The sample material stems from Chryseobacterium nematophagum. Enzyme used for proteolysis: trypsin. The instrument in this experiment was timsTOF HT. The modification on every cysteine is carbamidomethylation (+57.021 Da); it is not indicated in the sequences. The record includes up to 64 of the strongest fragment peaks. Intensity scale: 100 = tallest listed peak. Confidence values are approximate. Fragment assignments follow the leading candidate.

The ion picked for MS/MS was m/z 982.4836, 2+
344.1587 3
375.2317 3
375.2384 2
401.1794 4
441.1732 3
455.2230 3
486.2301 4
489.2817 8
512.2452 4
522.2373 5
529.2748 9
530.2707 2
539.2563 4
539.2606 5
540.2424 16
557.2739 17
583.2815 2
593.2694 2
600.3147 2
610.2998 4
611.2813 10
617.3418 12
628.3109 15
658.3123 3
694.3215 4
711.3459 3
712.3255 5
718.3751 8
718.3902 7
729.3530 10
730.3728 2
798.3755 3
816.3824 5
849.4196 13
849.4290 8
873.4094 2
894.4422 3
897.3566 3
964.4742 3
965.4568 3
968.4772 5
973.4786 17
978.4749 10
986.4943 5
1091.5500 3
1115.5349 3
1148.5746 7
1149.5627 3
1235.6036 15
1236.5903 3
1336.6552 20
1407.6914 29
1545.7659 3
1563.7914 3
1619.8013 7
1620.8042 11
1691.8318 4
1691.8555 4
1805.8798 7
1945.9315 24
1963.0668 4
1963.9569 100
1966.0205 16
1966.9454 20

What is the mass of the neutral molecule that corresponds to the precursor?
1962.953 Da, the result of (m/z minus 1.00728) times 2.

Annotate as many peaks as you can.
375.2317 y3 +SIR; 489.2817 y4 +N; 617.3418 y5 +Q; 718.3902 y6 +T; 849.4290 y7 +M; 978.4749 y8 +E; 1091.5500 y9 +L; 1148.5746 y10 +G; 1235.6036 y11 +S; 1336.6552 y12 +T; 1407.6914 y13 +A; 1563.7914 y15 +GV; 1620.8042 y16 +G; 1691.8318 y17 +A; 1805.8798 y18 +N; 344.1587 b4; 401.1794 b5 +G; 557.2739 b7 +GV; 628.3109 b8 +A; 729.3530 b9 +T; 816.3824 b10 +S; 873.4094 b11 +G; 986.4943 b12 +L; 1115.5349 b13 +E; 600.3147 y5-17; 1545.7659 y15-18; 894.4422 y18-18^2+; 441.1732 b6-17; 539.2563 b7-18; 540.2424 b7-17; 610.2998 b8-18; 611.2813 b8-17; 711.3459 b9-18; 712.3255 b9-17; 798.3755 b10-18; 968.4772 b12-18; 529.2748 a7; 973.4786 precursor-18^2+; 1963.9569 precursor

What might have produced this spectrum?
ASNAGGVATSGLEMTQNSIR
Estimated confidence: high

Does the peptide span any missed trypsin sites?
None present.

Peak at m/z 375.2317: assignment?
The signal at m/z 375.2317 corresponds to y3, namely the last 3 residues (SIR), charge 1+.

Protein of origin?
Glutamate dehydrogenase (D1632_02655, A0A3M7LH66), residues 375 to 394; the same sequence is also encoded elsewhere (other genes: 1).

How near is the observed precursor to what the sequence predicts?
Taking 982.4787 as the calculated m/z, the error equals +5.0 ppm.